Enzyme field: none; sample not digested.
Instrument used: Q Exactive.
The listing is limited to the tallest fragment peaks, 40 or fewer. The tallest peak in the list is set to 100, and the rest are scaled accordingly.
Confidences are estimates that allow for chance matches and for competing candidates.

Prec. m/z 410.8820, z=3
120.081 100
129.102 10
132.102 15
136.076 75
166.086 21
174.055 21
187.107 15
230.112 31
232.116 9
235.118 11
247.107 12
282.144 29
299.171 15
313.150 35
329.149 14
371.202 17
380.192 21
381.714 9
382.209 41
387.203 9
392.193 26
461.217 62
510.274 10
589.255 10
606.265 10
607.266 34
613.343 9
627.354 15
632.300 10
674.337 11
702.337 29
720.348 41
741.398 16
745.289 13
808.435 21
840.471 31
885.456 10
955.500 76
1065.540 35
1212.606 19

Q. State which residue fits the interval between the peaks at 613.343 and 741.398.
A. Subtraction gives 128.055, which matches the residue mass of glutamine (Q) (128.059).

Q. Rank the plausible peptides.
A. QFDVQRKYF
Reliability: 0.99

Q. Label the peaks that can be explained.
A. y1 166.086, y2 329.149, y4 613.343, y5 741.398, y5++ 371.202, y6 840.471, y7 955.500, b8 1065.540, b7-NH3 885.456, imm F 120.081, imm Y 136.076

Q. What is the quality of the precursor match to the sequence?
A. From the calculated m/z, 410.8804, an error of +3.9 ppm follows.

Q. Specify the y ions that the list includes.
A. y1, y2, y4, y5, y6 and y7.

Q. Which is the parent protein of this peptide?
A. Nardilysin (NRDC, O43847), residues 275 to 283.